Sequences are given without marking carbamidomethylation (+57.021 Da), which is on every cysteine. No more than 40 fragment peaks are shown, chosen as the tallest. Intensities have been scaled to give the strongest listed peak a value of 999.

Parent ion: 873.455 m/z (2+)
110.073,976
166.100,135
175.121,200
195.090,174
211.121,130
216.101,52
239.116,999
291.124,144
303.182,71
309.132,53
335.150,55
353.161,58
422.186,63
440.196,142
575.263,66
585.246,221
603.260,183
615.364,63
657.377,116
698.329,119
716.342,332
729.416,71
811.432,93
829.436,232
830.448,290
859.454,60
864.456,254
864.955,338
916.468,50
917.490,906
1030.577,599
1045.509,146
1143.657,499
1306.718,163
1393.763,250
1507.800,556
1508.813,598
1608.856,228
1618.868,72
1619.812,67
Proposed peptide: HTNSYLLSTNAQLQR
Estimated confidence: 0.99
Modifications: none
Monoisotopic mass: 1744.8856 Da
Share of listed intensity explained: 90%
Cleavages seen: 12 of 14
Protein: Tektin-2 (TEKT2, Q9UIF3)
Position in protein: 18-32
Measured neutral mass: 1744.895 Da
Residues the ladder does not order: A11-L13
Assigned peaks: 110.07 H immonium; 175.12 y1; 211.12 a2; 216.10 int(TN); 239.12 b2; 303.18 y2; 335.15 b3-H2O; 353.16 b3; 422.19 b4-H2O; 440.20 b4; 575.26 a5; 585.25 b5-H2O; 603.26 b5; 615.36 y5; 698.33 b6-H2O; 716.34 b6; 729.42 y6; 811.43 b7-H2O; 829.44 b7; 830.45 y7; 864.46 prec-H2O²⁺; 864.96 prec-NH3²⁺; 916.47 b8; 917.49 y8; 1030.58 y9; 1143.66 y10; 1306.72 y11; 1393.76 y12; 1507.80 y13; 1508.81 y13+i; 1608.86 y14

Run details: The sample was taken from Homo sapiens. Fragmentation = HCD.